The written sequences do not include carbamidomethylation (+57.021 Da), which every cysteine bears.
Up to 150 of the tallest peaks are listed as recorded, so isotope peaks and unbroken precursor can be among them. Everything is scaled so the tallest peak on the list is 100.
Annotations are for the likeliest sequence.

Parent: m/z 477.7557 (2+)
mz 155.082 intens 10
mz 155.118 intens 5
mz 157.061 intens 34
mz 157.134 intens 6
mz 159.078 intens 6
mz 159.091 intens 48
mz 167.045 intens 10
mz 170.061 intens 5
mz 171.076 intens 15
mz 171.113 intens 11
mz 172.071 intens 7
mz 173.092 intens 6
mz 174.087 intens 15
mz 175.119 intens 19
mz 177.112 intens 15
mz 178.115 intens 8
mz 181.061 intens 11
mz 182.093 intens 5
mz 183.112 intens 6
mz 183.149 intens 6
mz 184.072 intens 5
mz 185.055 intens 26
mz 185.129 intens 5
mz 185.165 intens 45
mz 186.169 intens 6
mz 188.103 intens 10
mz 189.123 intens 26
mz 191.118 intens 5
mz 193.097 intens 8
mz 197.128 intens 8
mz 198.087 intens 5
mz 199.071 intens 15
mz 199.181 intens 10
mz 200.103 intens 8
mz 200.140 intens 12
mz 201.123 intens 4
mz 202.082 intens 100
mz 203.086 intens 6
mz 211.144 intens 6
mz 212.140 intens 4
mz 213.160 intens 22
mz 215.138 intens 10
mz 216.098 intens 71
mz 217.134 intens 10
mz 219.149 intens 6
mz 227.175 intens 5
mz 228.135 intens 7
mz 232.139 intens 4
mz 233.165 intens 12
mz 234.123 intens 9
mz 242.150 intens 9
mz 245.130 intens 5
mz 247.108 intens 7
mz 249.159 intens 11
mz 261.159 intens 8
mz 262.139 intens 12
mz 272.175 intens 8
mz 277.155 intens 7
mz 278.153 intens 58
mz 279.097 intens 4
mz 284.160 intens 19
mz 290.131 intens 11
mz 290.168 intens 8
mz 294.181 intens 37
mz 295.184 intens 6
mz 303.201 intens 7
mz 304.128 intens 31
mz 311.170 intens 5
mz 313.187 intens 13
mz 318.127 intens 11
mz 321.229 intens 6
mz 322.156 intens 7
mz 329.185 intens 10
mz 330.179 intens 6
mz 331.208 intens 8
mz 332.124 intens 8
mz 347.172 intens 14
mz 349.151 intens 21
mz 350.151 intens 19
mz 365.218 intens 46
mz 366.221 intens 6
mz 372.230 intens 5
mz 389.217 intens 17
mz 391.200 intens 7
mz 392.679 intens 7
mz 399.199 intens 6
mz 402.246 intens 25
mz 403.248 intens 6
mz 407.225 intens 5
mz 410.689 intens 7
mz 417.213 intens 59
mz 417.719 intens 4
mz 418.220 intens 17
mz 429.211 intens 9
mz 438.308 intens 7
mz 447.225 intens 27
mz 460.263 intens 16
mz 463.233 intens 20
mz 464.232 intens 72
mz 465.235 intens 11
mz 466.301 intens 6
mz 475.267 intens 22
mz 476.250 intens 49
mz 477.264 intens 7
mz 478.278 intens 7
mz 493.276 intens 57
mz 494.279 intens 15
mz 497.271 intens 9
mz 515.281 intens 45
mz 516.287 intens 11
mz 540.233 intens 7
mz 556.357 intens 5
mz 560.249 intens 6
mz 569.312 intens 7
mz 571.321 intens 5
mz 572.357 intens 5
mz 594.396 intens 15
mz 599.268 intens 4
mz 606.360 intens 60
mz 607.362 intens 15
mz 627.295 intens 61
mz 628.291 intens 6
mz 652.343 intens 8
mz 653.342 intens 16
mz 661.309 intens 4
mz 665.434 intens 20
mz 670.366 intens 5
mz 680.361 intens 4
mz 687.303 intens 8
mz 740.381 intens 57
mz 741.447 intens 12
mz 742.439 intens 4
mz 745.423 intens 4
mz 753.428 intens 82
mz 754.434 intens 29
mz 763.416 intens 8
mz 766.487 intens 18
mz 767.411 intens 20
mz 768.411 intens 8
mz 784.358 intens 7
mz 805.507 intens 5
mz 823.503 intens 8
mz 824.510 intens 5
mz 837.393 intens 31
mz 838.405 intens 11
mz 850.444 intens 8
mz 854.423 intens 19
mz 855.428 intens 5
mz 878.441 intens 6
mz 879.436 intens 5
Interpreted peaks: y2 294.181, y3 365.218, y4 493.276, y5 606.360, y6 753.428, b2 202.082, b3 349.151, y2-NH3 277.155, y4-H2O 475.267, y7-NH3 850.444, b2-H2O 184.072, b2-NH3 185.055, b3-NH3 332.124, a2 174.087, IQA internal 313.187, QAF internal 347.172, FIQ internal 389.217, b2 isotope 203.086, y2 isotope 295.184, y3 isotope 366.221, y4 isotope 494.279, y5 isotope 607.362, y6 isotope 754.434
First choice: SNFIQAFK - very high
Calculated monoisotopic mass: 953.4971 Da | Error: -0.2 ppm | Share of listed intensity explained: 27% | Bond coverage: 5 of 7 | From protein: M23ase beta-sheet core domain-containing protein (aq_1743, O67629) | Protein positions: 241-248 | Organism: Aquifex aeolicus | Measured neutral mass: 953.497 Da | Residues whose order the peaks leave open: S1-N2, F7-K8

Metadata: The specimen is from Aquifex aeolicus. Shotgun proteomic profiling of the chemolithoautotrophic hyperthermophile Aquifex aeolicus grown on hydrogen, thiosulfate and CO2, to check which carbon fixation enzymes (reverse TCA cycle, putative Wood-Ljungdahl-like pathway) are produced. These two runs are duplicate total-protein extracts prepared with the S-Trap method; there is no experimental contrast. Conditions of this sample: strain: VF5; material: cells; medium: SME mineral medium with thiosulfate under H2/CO2; time: late exponential phase; extract: total protein extract (5% SDS), S-Trap digestion. The digesting enzyme was trypsin. How were the spectra acquired? On Q Exactive, using HCD.